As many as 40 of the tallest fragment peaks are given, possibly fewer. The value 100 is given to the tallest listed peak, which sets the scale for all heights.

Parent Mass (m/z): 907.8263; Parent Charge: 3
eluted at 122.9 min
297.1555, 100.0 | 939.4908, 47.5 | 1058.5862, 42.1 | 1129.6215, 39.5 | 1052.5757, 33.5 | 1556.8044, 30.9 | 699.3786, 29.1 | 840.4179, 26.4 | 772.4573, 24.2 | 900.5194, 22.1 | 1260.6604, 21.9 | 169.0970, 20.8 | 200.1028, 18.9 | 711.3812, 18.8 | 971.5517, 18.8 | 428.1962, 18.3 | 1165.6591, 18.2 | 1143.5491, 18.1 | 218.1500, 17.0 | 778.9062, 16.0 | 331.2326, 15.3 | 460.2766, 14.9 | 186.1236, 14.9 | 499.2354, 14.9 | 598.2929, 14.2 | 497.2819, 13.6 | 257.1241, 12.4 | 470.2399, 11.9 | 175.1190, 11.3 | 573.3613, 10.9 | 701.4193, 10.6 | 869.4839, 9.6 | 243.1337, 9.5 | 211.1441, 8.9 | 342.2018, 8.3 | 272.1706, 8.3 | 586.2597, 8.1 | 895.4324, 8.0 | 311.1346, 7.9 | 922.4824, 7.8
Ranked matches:
1. AAAQQQIEVLIPAQMASAQAQLELAK, probability 0.99
Modified residues: none; Elemental formula: C118H201N33O38S; Calculated mass: 2720.4531 Da; Mass error: +1.5 ppm; Intensity explained: 85%; Bond coverage: 18 of 25; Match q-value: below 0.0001; From protein: Multidrug resistance efflux pump, putative (SPO0645, Q5LVQ5); Species: Ruegeria pomeroyi; Precursor neutral mass: 2720.457 Da; Residues the ladder does not order: A1-Q5, P12-Q14, A25-K26
Peak assignments:
mz,ion
297.1555,int. PAQ
939.4908,b9
1058.5862,y10
1129.6215,y11
1052.5757,b10
1556.8044,y15
840.4179,b8
772.4573,y7
900.5194,y8
1260.6604,y12
169.0970,int. PA
200.1028,int. AQ
711.3812,b7
971.5517,y9
428.1962,int. PAQM
1165.6591,b11
218.1500,y2
778.9062,y15^2
331.2326,y3
460.2766,y4
186.1236,a3
499.2354,int. PAQMA
598.2929,b6
257.1241,int. QQ
470.2399,b5
573.3613,y5
701.4193,y6
243.1337,int. IE
211.1441,int. IP
342.2018,int. IEV

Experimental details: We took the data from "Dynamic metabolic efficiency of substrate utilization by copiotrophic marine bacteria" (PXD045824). The study's record names Alteromonas macleodii and Ruegeria pomeroyi DSS-3. Sample conditions: strain: DSS-3; material: cells; medium: glucose + acetate. Proteins were digested with trypsin. Note that the instrument was Orbitrap Fusion.